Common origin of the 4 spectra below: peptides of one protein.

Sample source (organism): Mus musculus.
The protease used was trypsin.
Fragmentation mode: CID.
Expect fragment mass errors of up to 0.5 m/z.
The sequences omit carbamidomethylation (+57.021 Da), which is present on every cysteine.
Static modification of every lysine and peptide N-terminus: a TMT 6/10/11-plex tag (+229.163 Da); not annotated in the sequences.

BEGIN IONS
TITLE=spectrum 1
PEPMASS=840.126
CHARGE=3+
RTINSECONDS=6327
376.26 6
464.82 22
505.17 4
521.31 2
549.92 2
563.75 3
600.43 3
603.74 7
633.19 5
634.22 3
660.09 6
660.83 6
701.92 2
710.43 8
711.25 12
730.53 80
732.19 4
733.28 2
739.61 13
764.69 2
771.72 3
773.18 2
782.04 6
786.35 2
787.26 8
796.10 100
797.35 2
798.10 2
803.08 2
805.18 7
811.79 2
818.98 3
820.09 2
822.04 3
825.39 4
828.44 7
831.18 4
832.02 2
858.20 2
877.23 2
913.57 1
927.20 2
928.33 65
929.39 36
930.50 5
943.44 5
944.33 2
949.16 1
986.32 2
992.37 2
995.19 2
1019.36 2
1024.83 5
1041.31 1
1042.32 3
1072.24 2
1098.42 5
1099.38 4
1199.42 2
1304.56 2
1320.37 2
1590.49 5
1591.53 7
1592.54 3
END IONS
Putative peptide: MDSQWTDLLTGIPVVQEK, probability 99%
Peak identities:
ion	m/z
y1	376.26
y6^2+	464.82
y2	505.17
y9^2+	600.43
y3	633.19
b9^2+	660.09
b10^2+	711.25
b11-18^2+	730.53
y4	732.19
b11^2+	739.61
b12^2+	796.10
y5	831.18
y5 iso1	832.02
b5	877.23
y6	928.33
y6 iso1	929.39
b15^2+	943.44
y8	1098.42
y8 iso1	1099.38
y9	1199.42
b12	1590.49

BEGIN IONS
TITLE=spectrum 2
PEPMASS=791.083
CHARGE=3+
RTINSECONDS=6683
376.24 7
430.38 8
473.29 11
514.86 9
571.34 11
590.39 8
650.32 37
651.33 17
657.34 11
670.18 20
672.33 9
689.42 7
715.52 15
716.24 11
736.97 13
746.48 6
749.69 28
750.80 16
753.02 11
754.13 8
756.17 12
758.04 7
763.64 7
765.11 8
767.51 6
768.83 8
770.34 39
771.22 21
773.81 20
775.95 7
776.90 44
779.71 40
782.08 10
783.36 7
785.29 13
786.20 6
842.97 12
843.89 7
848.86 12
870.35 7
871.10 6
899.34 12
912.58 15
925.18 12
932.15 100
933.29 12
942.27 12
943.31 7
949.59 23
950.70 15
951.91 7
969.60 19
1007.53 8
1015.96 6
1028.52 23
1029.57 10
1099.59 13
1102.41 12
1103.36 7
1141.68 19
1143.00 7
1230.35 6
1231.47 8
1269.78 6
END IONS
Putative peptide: LQSVLEEIQCYEPQLHR, probability 99%
Peak identities:
ion	m/z
b8^2+	571.34
y5	650.32
y5 iso1	651.33
b4	657.34
y10^2+	672.33
b10^2+	715.52
y11^2+	736.97
b5	770.34
b5 iso1	771.22
y6	779.71
precursor-18^3+	785.29
b6	899.34
b7	1028.52
b7 iso1	1029.57
y8	1102.41
y8 iso1	1103.36
b8	1141.68
y9	1230.35
b9	1269.78

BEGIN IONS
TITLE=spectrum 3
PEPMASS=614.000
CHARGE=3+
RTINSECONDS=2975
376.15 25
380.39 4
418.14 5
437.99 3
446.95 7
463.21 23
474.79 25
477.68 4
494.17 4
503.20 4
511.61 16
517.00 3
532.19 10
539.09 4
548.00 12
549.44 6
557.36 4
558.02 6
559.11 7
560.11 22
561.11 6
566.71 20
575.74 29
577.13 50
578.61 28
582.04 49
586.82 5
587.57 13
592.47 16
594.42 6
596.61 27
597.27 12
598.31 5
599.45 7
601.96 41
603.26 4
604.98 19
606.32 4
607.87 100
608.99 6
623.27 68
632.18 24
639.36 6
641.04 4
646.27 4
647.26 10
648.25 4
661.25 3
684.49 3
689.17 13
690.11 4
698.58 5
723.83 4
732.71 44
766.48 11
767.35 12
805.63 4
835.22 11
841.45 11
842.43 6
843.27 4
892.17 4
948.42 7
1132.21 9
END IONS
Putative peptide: GYQEQIDSLNSK, probability 99%
Peak identities:
ion	m/z
y1	376.15
y6^2+	446.95
y2	463.21
b6^2+	474.79
y7^2+	503.20
b7^2+	532.19
b3-18 or y3-17	560.11
b8-18^2+	566.71
b8^2+	575.74
y3	577.13
precursor-18^3+	607.87
b9^2+ or y9^2+	632.18
b10^2+ or b4-18	689.17
b11^2+	732.71
b5	835.22
b6	948.42

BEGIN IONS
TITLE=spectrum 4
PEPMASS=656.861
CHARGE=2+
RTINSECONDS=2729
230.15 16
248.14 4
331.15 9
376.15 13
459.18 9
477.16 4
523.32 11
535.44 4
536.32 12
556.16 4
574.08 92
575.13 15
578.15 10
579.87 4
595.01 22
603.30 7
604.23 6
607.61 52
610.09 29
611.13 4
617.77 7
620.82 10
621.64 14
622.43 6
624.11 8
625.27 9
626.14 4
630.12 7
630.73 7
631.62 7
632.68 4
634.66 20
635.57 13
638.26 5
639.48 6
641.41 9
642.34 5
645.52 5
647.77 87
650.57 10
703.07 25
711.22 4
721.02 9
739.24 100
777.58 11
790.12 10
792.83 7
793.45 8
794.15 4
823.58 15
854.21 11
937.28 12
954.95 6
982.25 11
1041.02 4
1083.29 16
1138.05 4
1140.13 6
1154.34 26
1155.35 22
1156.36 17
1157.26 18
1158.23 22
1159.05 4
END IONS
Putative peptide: TQDESFK, probability 99%
Peak identities:
ion	m/z
b1	331.15
y1	376.15
b2	459.18
y2	523.32
b3-18	556.16
b3	574.08
b3 iso1	575.13
y3	610.09
y3 iso1	611.13
precursor-18^2+	647.77
b4	703.07
y4	739.24
b5	790.12
y5	854.21
b6	937.28
y6	982.25

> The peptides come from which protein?
Nesprin-1 (Syne1, Q6ZWR6).